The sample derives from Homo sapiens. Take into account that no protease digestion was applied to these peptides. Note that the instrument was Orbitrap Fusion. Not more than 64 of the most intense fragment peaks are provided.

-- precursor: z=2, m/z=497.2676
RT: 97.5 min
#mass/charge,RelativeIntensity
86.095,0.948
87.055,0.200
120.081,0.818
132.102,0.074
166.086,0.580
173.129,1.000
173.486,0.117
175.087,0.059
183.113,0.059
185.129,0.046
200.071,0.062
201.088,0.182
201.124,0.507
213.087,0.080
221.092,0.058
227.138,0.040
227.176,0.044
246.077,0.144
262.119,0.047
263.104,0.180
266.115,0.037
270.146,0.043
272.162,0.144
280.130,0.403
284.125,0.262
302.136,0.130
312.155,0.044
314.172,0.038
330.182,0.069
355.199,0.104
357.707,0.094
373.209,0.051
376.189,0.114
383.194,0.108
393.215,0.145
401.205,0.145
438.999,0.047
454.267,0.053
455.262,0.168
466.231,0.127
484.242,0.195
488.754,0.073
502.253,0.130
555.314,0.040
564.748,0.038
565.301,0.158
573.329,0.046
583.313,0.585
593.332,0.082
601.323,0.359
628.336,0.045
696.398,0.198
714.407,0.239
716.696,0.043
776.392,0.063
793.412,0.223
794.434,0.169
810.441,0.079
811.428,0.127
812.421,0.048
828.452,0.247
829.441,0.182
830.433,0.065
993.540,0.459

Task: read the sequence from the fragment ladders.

Given a precursor m/z of 497.2676 and a charge of 2+, the neutral mass equals 992.521 Da.

Stepping through the y ions from the C-terminus, beginning from water plus a proton (19.018):
y1 166.086: +147.068 = F
y2 280.130: +114.044 = N
y3 393.215: +113.085 = L/I
y5 593.332: +200.117 = possibly L/I + S, or T + V (order not shown)
y7 793.412: +200.080 = possibly A + E, or C + P (order not shown)
Beyond the last y ion, up to the whole peptide (MH+): 200.12 = possibly L/I + S, or T + V (order not shown)

b fragments, read from the N-terminus, starting with one proton (1.007):
b2 201.124: +200.117 = possibly L/I + S, or T + V (order not shown)
b3 272.162: +71.038 = A
b4 401.205: +129.043 = E
b5 502.253: +101.048 = T
b6 601.323: +99.070 = V
b7 714.407: +113.084 = L/I
b8 828.452: +114.045 = N
End of the b ladder to MH+ - H2O: 147.07 = F

Putting the steps together: <gap 200.117>AETVLNF. This is not a full sequence. Each L may be isoleucine.

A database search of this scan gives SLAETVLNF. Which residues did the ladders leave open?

Gap 200.117 -> SL (200.116)
Calculated mass 992.518 Da; observed 992.521 Da.

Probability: 99%
Interpreted peaks: {"Imm-L/I": 86.095, "Imm-N": 87.055, "Imm-F": 120.081, "y1": 166.086, "a2": 173.129, "b2-H2O": 183.113, "internal LA": 185.129, "internal AE": 201.088, "b2": 201.124, "y2-H2O": 262.119, "y2-NH3": 263.104, "b3": 272.162, "y2": 280.130, "internal AET-H2O": 284.125, "internal AET": 302.136, "internal LAE": 314.172, "a4": 373.209, "y3-NH3": 376.189, "b4-H2O": 383.194, "y3": 393.215, "b4": 401.205, "b5-H2O": 484.242, "precursor-NH3^2": 488.754, "b5": 502.253, "a6": 573.329, "b6-H2O": 583.313, "y5": 593.332, "b6": 601.323, "b7-H2O": 696.398, "b7": 714.407, "y7-NH3": 776.392, "y7": 793.412, "b8-H2O": 810.441, "b8-NH3": 811.428, "b8": 828.452}